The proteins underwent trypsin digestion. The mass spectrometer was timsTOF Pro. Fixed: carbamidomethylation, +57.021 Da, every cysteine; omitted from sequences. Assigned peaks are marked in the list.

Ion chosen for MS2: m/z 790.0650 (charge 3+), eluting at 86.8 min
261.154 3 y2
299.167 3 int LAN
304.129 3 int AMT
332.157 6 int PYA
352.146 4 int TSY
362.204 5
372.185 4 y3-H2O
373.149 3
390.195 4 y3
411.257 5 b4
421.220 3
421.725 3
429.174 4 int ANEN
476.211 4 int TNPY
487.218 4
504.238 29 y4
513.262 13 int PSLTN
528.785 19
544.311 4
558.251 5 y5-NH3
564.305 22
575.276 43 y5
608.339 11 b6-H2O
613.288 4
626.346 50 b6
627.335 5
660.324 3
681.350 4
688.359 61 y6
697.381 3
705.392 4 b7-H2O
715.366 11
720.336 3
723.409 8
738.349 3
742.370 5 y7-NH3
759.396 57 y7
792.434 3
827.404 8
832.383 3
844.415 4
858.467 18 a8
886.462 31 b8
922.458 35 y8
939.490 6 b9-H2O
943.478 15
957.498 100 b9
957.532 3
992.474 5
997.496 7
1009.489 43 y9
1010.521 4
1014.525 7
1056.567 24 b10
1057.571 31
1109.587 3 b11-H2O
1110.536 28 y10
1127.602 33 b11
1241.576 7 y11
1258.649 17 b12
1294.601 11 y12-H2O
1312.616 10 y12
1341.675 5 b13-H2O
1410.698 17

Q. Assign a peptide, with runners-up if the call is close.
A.
1. LPSLTNPYAVAMTSYALANENK 99%